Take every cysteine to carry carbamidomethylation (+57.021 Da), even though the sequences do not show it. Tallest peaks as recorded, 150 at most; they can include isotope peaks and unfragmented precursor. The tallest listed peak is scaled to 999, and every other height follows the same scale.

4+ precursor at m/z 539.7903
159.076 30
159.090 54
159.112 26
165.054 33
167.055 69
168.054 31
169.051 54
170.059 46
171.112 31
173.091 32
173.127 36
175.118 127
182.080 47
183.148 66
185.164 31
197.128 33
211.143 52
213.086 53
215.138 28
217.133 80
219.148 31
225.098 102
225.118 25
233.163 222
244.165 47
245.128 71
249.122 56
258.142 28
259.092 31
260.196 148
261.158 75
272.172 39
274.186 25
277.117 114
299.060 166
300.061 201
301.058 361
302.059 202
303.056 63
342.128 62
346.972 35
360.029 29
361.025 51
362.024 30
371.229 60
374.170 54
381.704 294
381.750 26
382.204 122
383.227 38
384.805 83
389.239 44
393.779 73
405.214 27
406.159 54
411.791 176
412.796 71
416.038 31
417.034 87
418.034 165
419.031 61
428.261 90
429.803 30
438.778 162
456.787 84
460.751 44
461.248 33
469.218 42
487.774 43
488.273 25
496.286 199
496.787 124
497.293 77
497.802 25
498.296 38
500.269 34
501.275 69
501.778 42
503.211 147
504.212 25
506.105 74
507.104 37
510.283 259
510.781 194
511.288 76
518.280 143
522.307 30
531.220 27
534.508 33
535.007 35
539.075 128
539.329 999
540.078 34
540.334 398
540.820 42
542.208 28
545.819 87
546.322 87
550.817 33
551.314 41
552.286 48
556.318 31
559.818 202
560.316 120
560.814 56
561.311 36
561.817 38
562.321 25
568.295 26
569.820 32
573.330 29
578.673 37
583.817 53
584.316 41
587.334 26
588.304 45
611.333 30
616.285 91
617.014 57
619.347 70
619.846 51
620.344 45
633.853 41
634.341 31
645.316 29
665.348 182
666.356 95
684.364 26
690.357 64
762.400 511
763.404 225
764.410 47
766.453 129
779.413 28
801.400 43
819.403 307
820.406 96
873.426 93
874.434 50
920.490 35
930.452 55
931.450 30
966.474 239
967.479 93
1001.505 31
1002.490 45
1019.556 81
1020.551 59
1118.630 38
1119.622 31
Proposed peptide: ATNHKPLTGVVFEPFEELK - firm, 99%
Modifications: none | Molecular formula: C100H154N24O29 | Calculated mass: 2155.1314 Da | Error: +0.3 ppm | Bonds covered: 10 of 18 | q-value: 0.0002 | Observed mass: 2155.132 Da | Order not shown by the fragments: A1-T2, N3-K5, P6-G9, F12-E13, L18-K19
Assignments: 173.091 (b2), 258.142 (internal TGV), 260.196 (y2), 371.229 (y3-H2O), 374.170 (internal FEP), 381.704 (y6++), 382.204 (y6++ iso1), 389.239 (y3), 406.159 (internal FEE), 460.751 (b9++), 461.248 (b9++ iso1), 500.269 (y4-H2O), 501.275 (b10-H2O++), 501.778 (b10-H2O++ iso1), 503.211 (internal EPFE), 504.212 (internal EPFE iso1), 510.283 (b10++), 510.781 (b10++ iso1), 511.288 (b10++ iso2), 518.280 (y4), 550.817 (b11-H2O++), 551.314 (b11-H2O++ iso1), 552.286 (b5), 559.818 (b11++), 560.316 (b11++ iso1), 560.814 (b11++ iso2), 561.311 (b11++ iso3), 665.348 (y5), 666.356 (y5 iso1), 762.400 (y6), 763.404 (y6 iso1), 764.410 (y6 iso2), 873.426 (y7-H2O), 874.434 (y7-H2O iso1), 920.490 (b9), 1019.556 (b10), 1020.551 (b10 iso1), 1118.630 (b11)

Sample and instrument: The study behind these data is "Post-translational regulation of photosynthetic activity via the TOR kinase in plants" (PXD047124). Taxonomy: Nicotiana benthamiana. Experimental condition: material: leaf; treatment: AZD-8055 (TOR inhibitor); dose: 10 µM. Proteolysis was carried out with trypsin. Mass spectrometer: Q Exactive. Fragmentation method: HCD.